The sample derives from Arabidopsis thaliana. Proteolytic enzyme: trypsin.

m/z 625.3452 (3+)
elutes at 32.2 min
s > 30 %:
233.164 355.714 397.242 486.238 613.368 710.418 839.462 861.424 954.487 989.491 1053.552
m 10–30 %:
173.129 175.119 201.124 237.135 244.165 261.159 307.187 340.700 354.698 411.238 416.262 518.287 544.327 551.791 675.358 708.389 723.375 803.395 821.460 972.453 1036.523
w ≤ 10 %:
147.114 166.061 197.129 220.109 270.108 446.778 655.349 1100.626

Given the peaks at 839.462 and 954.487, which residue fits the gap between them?
The distance between the peaks is 115.025, which fits the residue mass of aspartate (D), 115.027.

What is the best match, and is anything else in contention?
VHKPM(+15.99)VIVDEPPVIER
Certainty: firm

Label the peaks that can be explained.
{"175.119": "y(1)", "613.368": "y(5)", "307.187": "y(5)^2", "710.418": "y(6)", "355.714": "y(6)^2", "839.462": "y(7)", "954.487": "y(8)", "1053.552": "y(9)", "237.135": "b(2)", "708.389": "b(6)", "354.698": "b(6)^2", "821.460": "b(7)", "411.238": "b(7)^2", "518.287": "b(9)^2", "1036.523": "y(9)-17", "197.129": "internal-PV"}

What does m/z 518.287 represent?
What appears at m/z 518.287 is b(9)^2, namely the first 9 residues (VHKPMVIVD), charge 2+.